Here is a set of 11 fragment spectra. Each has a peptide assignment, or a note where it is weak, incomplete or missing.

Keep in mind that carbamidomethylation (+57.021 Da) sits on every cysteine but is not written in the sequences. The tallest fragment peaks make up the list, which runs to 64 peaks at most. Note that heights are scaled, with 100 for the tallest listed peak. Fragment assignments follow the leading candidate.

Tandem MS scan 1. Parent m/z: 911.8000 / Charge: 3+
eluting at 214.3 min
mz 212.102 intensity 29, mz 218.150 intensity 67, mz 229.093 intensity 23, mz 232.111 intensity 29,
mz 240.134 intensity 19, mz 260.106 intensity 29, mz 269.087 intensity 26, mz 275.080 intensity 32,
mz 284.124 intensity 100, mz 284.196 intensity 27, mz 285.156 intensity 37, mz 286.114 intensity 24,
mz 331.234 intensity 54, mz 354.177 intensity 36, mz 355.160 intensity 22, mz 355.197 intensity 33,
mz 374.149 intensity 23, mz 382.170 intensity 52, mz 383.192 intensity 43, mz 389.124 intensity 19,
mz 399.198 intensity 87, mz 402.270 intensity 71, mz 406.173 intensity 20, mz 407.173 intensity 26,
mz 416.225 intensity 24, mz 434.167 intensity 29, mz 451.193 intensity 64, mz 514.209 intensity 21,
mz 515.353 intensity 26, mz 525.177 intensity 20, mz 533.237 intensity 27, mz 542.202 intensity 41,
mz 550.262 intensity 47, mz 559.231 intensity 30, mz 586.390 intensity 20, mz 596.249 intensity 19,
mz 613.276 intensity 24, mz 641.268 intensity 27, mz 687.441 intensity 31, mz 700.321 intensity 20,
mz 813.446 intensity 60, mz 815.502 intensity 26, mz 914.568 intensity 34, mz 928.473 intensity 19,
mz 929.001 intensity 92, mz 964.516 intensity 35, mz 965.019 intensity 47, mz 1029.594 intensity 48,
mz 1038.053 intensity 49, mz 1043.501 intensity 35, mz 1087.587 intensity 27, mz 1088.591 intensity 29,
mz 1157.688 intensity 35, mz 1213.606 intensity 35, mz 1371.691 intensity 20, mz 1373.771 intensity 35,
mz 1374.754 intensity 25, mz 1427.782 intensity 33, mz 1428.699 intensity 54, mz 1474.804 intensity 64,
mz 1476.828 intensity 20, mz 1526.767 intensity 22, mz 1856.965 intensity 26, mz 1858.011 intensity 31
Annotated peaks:
* 218.15 = y2+
* 331.23 = y3+
* 402.27 = y4+
* 515.35 = y5+
* 586.39 = y6+
* 687.44 = y7+
* 815.50 = y8+
* 914.57 = y9+
* 1029.59 = y10+
* 1157.69 = y11+
* 1373.77 = y13+
* 1474.80 = y14+
* 929.00 = y18++
* 964.52 = y19++
* 1038.05 = y20++
* 1087.59 = y21++
* 285.16 = b3+
* 399.20 = b4+
* 559.23 = b5+
* 382.17 = b4-NH3+
* 542.20 = b5-NH3+
* 641.27 = b6-NH3+
* 229.09 = internal NN
* 232.11 = internal CV-CO
* 240.13 = internal APA
* 260.11 = internal CV
* 275.08 = internal NC
* 284.12 = internal PAD
* 286.11 = internal GNN
* 355.16 = internal APAD
* 374.15 = internal NCV
* 383.19 = internal PADV
* 389.12 = internal NNC
* 407.17 = internal CVF
* 965.02 = y19++ iso1
Suggested sequence: LGNNCVFAPADVTSEKDVQTALALAK via the M+1 peak
Assignment confidence: 90%

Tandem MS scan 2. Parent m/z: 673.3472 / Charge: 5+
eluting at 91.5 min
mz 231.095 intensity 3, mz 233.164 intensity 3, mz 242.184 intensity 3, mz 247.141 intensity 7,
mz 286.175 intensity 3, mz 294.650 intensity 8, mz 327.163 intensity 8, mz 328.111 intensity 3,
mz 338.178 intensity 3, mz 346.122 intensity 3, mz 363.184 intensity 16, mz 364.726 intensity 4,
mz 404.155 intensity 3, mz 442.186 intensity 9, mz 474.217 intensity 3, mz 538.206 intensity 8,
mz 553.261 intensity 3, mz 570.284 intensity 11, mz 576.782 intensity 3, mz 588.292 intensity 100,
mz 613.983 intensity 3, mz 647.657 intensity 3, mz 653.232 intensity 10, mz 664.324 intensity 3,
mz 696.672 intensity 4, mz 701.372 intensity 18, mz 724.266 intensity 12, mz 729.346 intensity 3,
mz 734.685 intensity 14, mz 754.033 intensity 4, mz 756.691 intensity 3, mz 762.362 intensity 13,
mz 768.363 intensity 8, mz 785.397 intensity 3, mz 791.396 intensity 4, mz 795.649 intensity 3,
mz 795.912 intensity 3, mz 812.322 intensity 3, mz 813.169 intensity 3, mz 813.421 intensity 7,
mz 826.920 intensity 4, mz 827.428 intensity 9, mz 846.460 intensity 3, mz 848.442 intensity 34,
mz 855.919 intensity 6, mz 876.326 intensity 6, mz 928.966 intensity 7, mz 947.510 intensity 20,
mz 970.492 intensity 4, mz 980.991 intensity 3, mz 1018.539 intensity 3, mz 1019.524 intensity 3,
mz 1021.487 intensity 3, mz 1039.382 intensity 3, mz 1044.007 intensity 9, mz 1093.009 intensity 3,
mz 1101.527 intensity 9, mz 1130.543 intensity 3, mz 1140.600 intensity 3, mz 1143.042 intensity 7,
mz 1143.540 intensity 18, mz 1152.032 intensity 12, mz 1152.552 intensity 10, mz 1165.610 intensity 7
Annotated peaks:
* 363.18 = y3+
* 588.29 = y5+
* 294.65 = y5++
* 701.37 = y6+
* 848.44 = y7+
* 827.43 = y14++
* 855.92 = y15++
* 1019.52 = y18++
* 846.46 = b7+
* 947.51 = b8+
* 1018.54 = b9+
* 1165.61 = b10+
* 826.92 = b14++
* 928.97 = b16++
* 1044.01 = b18++
* 1101.53 = b19++
* 734.69 = b19+++
* 1152.03 = b20++
* 768.36 = b20+++
* 474.22 = y4-NH3+
* 570.28 = y5-H2O+
* 970.49 = b17-H2O++
* 1093.01 = b19-NH3++
* 1143.04 = b20-H2O++
* 1143.54 = b20-NH3++
* 286.18 = a3+
* 231.10 = internal TE
* 242.18 = internal LK
* 247.14 = internal VF
* 327.16 = internal PQT
* 328.11 = internal TED-H2O
* 346.12 = internal TED
* 442.19 = internal PQTD
Suggested sequence: AELKEKFTAFCKAQGFTEDTIVFLPQTDK
Assignment confidence: 99%

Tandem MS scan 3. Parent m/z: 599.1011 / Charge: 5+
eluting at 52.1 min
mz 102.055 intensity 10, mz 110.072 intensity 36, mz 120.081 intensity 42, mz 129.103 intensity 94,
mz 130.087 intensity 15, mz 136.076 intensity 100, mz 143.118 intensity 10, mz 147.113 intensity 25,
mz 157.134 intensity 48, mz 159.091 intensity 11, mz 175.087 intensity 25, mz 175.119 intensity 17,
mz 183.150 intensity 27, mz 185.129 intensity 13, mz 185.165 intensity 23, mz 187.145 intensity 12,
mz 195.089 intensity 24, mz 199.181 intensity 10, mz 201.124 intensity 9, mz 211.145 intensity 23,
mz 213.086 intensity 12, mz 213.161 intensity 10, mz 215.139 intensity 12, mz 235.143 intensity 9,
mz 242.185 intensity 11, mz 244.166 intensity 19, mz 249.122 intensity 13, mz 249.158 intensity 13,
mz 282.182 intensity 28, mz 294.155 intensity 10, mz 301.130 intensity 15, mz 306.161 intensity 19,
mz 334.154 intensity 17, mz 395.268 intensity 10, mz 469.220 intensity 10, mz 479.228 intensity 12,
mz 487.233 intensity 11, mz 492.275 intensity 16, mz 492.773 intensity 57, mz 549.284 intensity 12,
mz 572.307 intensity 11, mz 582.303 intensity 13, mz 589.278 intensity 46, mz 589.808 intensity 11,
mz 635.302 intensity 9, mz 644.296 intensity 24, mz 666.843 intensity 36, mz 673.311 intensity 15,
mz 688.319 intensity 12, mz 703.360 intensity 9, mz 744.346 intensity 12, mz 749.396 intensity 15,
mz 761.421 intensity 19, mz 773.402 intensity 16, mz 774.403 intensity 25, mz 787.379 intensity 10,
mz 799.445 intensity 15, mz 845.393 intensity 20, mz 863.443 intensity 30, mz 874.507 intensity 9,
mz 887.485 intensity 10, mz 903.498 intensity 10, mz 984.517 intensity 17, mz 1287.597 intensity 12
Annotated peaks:
* 147.11 = y1+
* 479.23 = y4+
* 673.31 = y6+
* 744.35 = y7+
* 845.39 = y8+
* 1287.60 = y12+
* 644.30 = y12++
* 185.13 = b2+
* 688.32 = b6+
* 787.38 = b7+
* 129.10 = y1-H2O+
* 130.09 = y1-NH3+
* 863.44 = y16-NH3++
* 157.13 = a2+
* 102.06 = imm E
* 110.07 = imm H
* 136.08 = imm Y
Suggested sequence: ALNDHHVYLEGTLLKPN(+0.98)MVTAGHACTK
Assignment confidence: 90%

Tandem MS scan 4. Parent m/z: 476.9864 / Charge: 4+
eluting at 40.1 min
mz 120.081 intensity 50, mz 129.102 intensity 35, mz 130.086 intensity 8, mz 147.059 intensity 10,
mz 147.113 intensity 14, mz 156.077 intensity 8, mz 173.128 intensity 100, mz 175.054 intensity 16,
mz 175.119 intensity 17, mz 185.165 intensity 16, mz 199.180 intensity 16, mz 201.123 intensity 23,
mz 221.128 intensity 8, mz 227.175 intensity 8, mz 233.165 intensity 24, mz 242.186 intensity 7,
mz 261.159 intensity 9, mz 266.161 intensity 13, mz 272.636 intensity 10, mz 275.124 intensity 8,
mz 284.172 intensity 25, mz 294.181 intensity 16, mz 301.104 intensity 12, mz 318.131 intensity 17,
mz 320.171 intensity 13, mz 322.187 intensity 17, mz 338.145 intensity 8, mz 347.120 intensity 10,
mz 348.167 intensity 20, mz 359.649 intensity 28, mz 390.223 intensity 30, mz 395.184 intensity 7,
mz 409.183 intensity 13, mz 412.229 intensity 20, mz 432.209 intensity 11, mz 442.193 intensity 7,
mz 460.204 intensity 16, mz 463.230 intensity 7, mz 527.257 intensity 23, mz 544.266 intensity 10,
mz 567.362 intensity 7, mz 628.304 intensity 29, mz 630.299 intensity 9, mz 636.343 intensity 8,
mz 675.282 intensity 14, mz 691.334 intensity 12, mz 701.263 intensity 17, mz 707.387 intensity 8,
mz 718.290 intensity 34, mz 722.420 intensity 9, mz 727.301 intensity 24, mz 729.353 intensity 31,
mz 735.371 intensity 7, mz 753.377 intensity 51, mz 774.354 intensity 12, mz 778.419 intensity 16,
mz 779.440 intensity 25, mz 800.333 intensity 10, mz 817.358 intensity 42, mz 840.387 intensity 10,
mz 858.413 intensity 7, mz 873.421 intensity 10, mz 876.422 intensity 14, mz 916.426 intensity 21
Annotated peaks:
* 147.11 = y1+
* 284.17 = y2+
* 412.23 = y4+
* 527.26 = y5+
* 628.30 = y6+
* 729.35 = y7+
* 876.42 = y8+
* 318.13 = b2+
* 718.29 = b6+
* 359.65 = b6++
* 817.36 = b7+
* 409.18 = b7++
* 916.43 = b8+
* 129.10 = y1-H2O+
* 130.09 = y1-NH3+
* 266.16 = y2-H2O+
* 858.41 = y8-H2O+
* 120.08 = imm F
Suggested sequence: (+43.01)-HHLGDDVVLFTTDGAHK
Assignment confidence: 99%

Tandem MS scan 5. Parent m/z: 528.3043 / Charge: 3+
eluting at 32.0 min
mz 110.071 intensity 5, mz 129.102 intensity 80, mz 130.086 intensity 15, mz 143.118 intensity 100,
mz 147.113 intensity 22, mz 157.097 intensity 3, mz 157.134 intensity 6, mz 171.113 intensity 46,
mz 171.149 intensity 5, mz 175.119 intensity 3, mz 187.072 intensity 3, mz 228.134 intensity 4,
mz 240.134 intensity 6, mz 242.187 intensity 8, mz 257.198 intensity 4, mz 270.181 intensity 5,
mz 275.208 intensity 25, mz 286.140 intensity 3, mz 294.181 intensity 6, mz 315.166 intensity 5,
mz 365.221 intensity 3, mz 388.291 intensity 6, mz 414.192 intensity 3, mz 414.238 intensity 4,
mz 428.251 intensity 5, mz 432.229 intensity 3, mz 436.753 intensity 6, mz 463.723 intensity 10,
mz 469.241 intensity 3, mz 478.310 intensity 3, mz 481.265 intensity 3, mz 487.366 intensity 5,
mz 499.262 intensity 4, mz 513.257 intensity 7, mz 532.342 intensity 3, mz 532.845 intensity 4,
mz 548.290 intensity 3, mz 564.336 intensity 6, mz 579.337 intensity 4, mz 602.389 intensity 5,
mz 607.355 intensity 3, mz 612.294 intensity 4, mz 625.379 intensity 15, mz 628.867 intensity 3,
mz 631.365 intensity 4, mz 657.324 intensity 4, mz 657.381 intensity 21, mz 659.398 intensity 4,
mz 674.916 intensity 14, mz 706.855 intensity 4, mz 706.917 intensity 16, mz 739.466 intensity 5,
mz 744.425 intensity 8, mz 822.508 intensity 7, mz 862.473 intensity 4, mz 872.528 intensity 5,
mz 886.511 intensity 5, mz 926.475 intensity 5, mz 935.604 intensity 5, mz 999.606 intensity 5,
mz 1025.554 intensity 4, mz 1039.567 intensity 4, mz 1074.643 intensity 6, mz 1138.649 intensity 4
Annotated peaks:
* 147.11 = y1+
* 275.21 = y2+
* 388.29 = y3+
* 487.37 = y4+
* 602.39 = y5+
* 564.34 = y9++
* 171.11 = b2+
* 270.18 = b3+
* 129.10 = y1-H2O+
* 130.09 = y1-NH3+
* 257.20 = y2-H2O+
* 143.12 = a2+
* 242.19 = a3+
* 157.10 = internal VG
* 187.07 = internal GE
* 286.14 = internal VGE
* 315.17 = internal GEK
* 414.24 = internal VGEK
* 428.25 = internal GEKI
* 110.07 = imm H
Suggested sequence: AVVGEKIM(+15.99)HDVIKK
Assignment confidence: 99%

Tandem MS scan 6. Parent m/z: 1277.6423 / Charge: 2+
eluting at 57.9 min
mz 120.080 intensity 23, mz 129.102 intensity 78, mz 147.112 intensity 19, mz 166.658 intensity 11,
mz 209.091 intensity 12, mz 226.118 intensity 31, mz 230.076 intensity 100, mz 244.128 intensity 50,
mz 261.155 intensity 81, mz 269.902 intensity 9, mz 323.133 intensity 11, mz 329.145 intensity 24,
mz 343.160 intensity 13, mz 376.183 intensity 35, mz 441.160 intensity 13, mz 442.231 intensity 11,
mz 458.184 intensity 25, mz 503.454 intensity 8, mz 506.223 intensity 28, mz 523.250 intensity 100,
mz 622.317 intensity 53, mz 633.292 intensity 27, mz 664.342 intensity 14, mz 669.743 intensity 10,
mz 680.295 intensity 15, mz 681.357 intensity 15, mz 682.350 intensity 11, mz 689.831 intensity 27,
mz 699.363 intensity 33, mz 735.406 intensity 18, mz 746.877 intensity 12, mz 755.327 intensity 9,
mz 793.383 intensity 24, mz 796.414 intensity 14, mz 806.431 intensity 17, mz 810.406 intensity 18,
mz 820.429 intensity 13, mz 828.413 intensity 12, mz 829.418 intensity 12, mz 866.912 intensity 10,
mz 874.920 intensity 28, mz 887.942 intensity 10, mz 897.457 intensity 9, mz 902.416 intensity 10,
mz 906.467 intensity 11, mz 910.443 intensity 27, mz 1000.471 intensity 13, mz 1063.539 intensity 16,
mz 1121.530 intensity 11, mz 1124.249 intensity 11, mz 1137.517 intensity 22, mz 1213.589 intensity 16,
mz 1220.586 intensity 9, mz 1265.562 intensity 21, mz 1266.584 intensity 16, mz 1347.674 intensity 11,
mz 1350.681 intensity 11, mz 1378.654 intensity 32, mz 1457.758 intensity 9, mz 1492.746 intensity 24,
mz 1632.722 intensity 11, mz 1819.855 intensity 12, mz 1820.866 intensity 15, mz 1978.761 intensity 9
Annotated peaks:
* 147.11 = y1+
* 261.16 = y2+
* 376.18 = y3+
* 523.25 = y4+
* 622.32 = y5+
* 735.41 = y6+
* 806.43 = y7+
* 1063.54 = y9+
* 230.08 = b2+
* 343.16 = b3+
* 458.18 = b4+
* 699.36 = b6+
* 828.41 = b7+
* 1000.47 = b9+
* 1137.52 = b10+
* 1265.56 = b11+
* 633.29 = b11++
* 1378.65 = b12+
* 689.83 = b12++
* 810.41 = b14++
* 874.92 = b15++
* 1819.86 = b16+
* 910.44 = b16++
* 129.10 = y1-H2O+
* 244.13 = y2-NH3+
* 506.22 = y4-NH3+
* 441.16 = b4-NH3+
* 681.36 = b6-H2O+
* 682.35 = b6-NH3+
* 329.15 = internal QEA
* 442.23 = internal IQEA
* 120.08 = imm F
* 829.42 = b7+ iso1
* 1820.87 = b16+ iso1
Suggested sequence: NN(+0.98)IDKLEGDHQLIQEALVFDNK
Assignment confidence: 80%
Could also be: N(+0.98)NIDKLEGDHQLIQEALVFDNK (15%)

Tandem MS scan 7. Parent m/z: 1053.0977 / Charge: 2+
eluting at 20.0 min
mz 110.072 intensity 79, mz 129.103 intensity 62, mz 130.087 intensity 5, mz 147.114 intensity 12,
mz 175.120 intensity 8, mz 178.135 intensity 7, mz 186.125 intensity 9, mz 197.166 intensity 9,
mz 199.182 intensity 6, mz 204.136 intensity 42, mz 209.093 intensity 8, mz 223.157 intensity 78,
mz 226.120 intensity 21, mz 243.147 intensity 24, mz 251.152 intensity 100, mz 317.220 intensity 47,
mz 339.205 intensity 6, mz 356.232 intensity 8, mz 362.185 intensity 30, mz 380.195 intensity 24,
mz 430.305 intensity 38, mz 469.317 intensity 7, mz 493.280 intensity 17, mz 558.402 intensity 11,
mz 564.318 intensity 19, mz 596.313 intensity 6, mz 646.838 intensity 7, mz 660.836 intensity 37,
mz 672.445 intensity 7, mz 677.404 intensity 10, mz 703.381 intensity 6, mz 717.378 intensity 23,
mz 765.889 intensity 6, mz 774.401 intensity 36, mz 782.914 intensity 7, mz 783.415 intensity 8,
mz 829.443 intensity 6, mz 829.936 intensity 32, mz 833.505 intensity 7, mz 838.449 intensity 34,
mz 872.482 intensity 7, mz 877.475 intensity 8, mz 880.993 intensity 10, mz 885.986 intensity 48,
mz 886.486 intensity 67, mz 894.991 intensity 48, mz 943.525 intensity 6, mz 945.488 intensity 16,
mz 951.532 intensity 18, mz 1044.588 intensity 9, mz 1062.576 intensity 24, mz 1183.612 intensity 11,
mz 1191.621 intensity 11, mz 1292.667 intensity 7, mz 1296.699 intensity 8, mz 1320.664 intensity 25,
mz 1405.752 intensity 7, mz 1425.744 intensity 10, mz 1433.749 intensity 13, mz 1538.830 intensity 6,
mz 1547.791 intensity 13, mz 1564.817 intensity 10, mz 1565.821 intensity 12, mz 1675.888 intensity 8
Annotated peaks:
* 147.11 = y1+
* 204.14 = y2+
* 317.22 = y3+
* 430.31 = y4+
* 558.40 = y5+
* 672.45 = y6+
* 251.15 = b2+
* 380.20 = b3+
* 493.28 = b4+
* 564.32 = b5+
* 677.40 = b6+
* 833.51 = b7+
* 1062.58 = b9+
* 1191.62 = b10+
* 596.31 = b10++
* 1320.66 = b11+
* 660.84 = b11++
* 1433.75 = b12+
* 717.38 = b12++
* 1547.79 = b13+
* 774.40 = b13++
* 1675.89 = b14+
* 838.45 = b14++
* 894.99 = b15++
* 951.53 = b16++
* 129.10 = y1-H2O+
* 130.09 = y1-NH3+
* 186.13 = y2-H2O+
* 362.19 = b3-H2O+
* 765.89 = b13-NH3++
* 829.44 = b14-H2O++
* 829.94 = b14-NH3++
* 885.99 = b15-H2O++
* 223.16 = a2+
* 1292.67 = a11+
* 1405.75 = a12+
* 1044.59 = precursor-NH3++
* 243.15 = internal NK
* 356.23 = internal LNK
* 469.32 = internal LNKL
* 110.07 = imm H
* 886.49 = b15-H2O++ iso1
Suggested sequence: HLQ(+0.98)LAIRNDEELNKLLGK
Assignment confidence: 99%

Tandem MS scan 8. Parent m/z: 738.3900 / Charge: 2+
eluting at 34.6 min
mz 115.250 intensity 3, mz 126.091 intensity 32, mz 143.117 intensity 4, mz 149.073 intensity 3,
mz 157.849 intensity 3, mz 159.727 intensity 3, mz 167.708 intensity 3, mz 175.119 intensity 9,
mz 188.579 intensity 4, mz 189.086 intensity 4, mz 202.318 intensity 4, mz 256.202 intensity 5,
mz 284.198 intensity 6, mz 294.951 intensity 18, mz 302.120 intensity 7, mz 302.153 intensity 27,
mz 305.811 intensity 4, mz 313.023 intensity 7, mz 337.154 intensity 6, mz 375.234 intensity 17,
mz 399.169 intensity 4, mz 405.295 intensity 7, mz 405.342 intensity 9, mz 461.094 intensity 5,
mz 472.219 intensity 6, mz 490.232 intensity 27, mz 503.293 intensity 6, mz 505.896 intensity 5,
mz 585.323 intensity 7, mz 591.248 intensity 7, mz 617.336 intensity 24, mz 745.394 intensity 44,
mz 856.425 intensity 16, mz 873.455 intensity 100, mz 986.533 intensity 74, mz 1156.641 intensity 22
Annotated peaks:
* 175.12 = y1+
* 375.23 = y3+
* 503.29 = y4+
* 617.34 = y5+
* 745.39 = y6+
* 873.46 = y7+
* 986.53 = y8+
* 1156.64 = y9+
* 189.09 = b2+
* 490.23 = b4+
* 856.43 = y7-NH3+
* 302.12 = b3-H2O+
* 472.22 = b4-H2O+
* 256.20 = internal K(+42.01)I-CO
* 284.20 = internal K(+42.01)I
* 302.15 = internal MK(+42.01)
* 126.09 = imm K(ac)-NH3
* 143.12 = imm K(ac)
Suggested sequence: TSMK(+42.01)IQQNQSIR
Assignment confidence: 85%
Could also be: something else (15%)

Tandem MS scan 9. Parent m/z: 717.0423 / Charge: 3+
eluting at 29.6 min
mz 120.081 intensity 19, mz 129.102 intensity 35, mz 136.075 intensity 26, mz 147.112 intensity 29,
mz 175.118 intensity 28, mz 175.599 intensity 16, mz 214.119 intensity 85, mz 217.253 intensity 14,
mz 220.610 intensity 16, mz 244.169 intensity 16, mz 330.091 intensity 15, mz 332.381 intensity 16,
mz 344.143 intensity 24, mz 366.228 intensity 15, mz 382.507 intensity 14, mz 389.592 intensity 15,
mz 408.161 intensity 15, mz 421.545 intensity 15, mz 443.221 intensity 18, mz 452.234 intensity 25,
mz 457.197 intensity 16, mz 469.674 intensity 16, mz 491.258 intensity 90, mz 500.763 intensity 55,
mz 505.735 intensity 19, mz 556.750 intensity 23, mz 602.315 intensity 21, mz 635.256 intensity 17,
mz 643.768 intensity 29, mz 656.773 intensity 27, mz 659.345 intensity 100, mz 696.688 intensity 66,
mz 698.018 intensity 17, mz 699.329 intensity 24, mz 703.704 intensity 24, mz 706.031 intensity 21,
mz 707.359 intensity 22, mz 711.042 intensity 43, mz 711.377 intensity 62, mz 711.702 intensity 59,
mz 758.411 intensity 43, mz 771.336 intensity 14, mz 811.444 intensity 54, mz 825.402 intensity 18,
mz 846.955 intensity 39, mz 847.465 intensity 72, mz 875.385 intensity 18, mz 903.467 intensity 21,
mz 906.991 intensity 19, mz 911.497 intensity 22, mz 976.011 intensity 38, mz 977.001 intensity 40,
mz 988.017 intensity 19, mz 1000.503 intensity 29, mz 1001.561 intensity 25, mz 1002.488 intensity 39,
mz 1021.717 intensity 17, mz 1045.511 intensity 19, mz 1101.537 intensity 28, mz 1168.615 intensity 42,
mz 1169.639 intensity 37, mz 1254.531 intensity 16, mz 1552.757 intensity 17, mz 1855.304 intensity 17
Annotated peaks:
* 175.12 = y1+
* 903.47 = y9+
* 452.23 = y9++
* 1000.50 = y10+
* 500.76 = y10++
* 1168.62 = y12+
* 811.44 = y16++
* 846.96 = y17++
* 911.50 = y18++
* 976.01 = y19++
* 457.20 = b3+
* 825.40 = b7+
* 491.26 = b8++
* 988.02 = b19++
* 711.04 = precursor-H2O+++
* 711.38 = precursor-NH3+++
* 136.08 = imm Y
Suggested sequence: (+42.01)-REEAPSLRPAPPPISGGGYR
Assignment confidence: 90%

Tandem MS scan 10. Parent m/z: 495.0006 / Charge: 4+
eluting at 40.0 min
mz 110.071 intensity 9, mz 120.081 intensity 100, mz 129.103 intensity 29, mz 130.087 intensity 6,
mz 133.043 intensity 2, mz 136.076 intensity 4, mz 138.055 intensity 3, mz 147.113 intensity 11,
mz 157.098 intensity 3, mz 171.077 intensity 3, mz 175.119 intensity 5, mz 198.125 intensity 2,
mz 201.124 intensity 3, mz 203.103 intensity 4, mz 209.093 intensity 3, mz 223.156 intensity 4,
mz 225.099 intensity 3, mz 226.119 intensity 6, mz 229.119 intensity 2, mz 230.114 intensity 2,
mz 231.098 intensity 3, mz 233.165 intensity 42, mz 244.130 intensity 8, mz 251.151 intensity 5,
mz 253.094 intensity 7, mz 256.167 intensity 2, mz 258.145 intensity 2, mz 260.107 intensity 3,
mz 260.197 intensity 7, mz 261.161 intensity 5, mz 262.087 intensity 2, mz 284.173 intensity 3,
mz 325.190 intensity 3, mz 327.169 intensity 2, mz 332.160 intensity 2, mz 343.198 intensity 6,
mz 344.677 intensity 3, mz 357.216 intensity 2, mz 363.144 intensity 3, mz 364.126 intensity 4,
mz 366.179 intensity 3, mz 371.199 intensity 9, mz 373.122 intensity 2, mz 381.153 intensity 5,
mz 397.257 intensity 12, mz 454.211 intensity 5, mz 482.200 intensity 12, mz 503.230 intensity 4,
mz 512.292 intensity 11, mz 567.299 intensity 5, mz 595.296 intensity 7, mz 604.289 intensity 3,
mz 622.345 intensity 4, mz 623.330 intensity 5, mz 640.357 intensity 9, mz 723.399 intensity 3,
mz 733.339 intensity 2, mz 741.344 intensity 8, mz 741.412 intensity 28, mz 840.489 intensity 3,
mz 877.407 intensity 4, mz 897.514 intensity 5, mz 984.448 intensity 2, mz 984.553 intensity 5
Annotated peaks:
* 147.11 = y1+
* 260.20 = y2+
* 397.26 = y3+
* 371.20 = y6++
* 261.16 = b2+
* 129.10 = y1-H2O+
* 130.09 = y1-NH3+
* 244.13 = b4-NH3++
* 233.17 = a2+
* 157.10 = internal GV
* 201.12 = internal VT
* 203.10 = internal TE-CO
* 223.16 = internal HI-CO
* 225.10 = internal DH-CO
* 229.12 = internal ID
* 230.11 = internal TQ
* 231.10 = internal TE
* 251.15 = internal HI
* 253.09 = internal DH
* 258.15 = internal GVT
* 260.11 = internal VC
* 262.09 = internal CT
* 343.20 = internal DKV
* 357.22 = internal IDK
* 366.18 = internal DHI
* 381.15 = internal QDH
* 482.20 = internal TQDH
* 503.23 = internal DKVC
* 110.07 = imm H
* 120.08 = imm F
* 133.04 = imm C(cam)
Suggested sequence: FIDKVCTESGVTQDHIK
Assignment confidence: 90%

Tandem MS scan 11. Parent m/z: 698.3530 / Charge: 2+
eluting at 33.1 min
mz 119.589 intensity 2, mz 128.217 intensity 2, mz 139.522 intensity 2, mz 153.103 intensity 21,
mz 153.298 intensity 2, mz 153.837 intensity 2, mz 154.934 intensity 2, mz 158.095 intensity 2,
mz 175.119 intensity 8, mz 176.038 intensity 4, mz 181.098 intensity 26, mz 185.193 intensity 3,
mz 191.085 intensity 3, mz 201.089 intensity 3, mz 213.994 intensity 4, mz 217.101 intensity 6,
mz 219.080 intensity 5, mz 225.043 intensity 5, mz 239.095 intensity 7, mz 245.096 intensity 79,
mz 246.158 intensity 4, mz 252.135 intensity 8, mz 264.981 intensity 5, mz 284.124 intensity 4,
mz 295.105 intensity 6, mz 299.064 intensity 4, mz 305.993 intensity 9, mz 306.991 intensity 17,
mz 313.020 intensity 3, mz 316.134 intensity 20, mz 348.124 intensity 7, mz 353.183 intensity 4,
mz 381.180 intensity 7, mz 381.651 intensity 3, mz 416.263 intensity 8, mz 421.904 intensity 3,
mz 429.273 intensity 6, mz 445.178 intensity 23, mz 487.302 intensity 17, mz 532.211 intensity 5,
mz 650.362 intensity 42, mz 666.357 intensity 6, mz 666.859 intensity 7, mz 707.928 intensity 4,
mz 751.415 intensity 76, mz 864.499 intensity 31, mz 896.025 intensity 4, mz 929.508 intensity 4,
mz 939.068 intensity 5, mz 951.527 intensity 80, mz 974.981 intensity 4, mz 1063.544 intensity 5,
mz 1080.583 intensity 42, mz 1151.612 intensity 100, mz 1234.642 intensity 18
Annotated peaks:
* 175.12 = y1+
* 246.16 = y2+
* 416.26 = y4+
* 487.30 = y5+
* 650.36 = y6+
* 751.42 = y7+
* 864.50 = y8+
* 951.53 = y9+
* 1080.58 = y10+
* 1151.61 = y11+
* 245.10 = b2+
* 316.13 = b3+
* 445.18 = b4+
* 532.21 = b5+
* 158.10 = y1-NH3+
* 1063.54 = y10-NH3+
* 1234.64 = y12-CH4SO+
* 181.10 = b2-CH4SO+
* 252.14 = b3-CH4SO+
* 381.18 = b4-CH4SO+
* 217.10 = a2+
* 666.36 = precursor-CH4SO++
* 191.09 = internal M(+15.99)A-CO
* 201.09 = internal AE
* 219.08 = internal M(+15.99)A
* 348.12 = internal M(+15.99)AE
* 666.86 = precursor-CH4SO++ iso1
Suggested sequence: PM(+15.99)AESITYAAVAR
Assignment confidence: 99%

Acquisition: Species of origin: Homo sapiens. Digestion protease: trypsin. Fragmentation by HCD.